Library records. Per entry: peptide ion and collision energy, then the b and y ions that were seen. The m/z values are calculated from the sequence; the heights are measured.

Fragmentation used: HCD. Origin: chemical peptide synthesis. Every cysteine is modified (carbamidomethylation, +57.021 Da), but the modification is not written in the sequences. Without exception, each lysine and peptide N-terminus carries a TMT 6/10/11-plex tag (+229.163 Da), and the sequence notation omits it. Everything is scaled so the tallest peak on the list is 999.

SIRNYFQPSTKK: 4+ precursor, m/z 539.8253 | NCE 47
293.697 404 b3++
317.202 464 b1
350.719 309 b4++
367.270 83 y2++
376.276 880 y1
417.794 143 y3++
430.286 464 b2
432.250 238 b5++
461.310 285 y4++
486.290 24 y8+++
505.785 214 b6++
509.837 999 y5++
569.814 345 b7++
573.866 83 y6++
586.387 83 b3
647.400 59 y7++
661.856 48 b9++
700.430 71 b4
728.932 36 y8++
785.953 48 y9++
1010.562 143 b6
1018.666 95 y5
1138.621 107 b7

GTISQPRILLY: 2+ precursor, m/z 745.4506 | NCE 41
182.081 50 y1
287.192 150 b1
295.165 70 y2
388.239 310 b2
485.288 410 b7++
501.323 360 b3
521.333 30 y4
541.830 80 b8++
588.355 420 b4
598.372 150 b9++
654.914 70 b10++
677.434 20 y5
716.414 999 b5
774.487 240 y6
813.467 50 b6
902.546 50 y7
989.578 150 y8
1102.662 90 y9
1203.710 60 y10

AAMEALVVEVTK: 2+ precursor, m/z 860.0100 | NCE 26
301.207 340 b1
372.244 360 b2
376.276 579 y1
477.323 539 y2
503.285 300 b3
576.392 450 y3
632.328 509 b4
703.365 529 b5
705.434 659 y4
804.503 889 y5
816.449 919 b6
903.571 719 y6
915.517 999 b7
1014.586 509 b8
1016.655 370 y7
1087.692 380 y8
1143.628 400 b9
1216.735 270 y9
1242.697 280 b10
1343.744 190 b11
1347.776 220 y10
1418.813 220 y11

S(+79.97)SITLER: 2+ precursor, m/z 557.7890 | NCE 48
175.119 999 y1
304.162 70 y2
397.169 50 b1
417.246 70 y3
518.293 180 y4
597.285 30 b3
631.377 40 y5
718.409 50 y6

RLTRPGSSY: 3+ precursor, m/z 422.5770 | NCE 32
182.081 999 y1
193.639 247 b1++
250.181 22 b2++
269.113 292 y2
300.705 11 b3++
356.145 11 y3
378.756 157 b4++
386.271 34 b1
427.282 11 b5++
455.793 79 b6++
499.309 101 b7++
510.219 112 y5
542.825 101 b8++
600.403 11 b3
666.321 22 y6
767.368 56 y7
880.452 79 y8

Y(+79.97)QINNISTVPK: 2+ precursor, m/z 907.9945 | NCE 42
376.276 190 y1
473.200 300 b1
473.328 999 y2
572.397 60 y3
601.258 330 b2
673.445 30 y4
714.343 110 b3
760.477 50 y5
828.385 120 b4
942.428 180 b5
1055.512 40 b6

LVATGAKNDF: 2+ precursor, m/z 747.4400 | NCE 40
343.254 999 b1
442.323 569 b2
513.360 320 b3
550.366 90 b7++
607.387 50 b8++
614.407 150 b4
664.901 260 b9++
671.429 130 b5
742.466 120 b6
752.414 170 y4
823.451 70 y5
880.473 180 y6
981.520 190 y7
1052.557 200 y8
1151.626 160 y9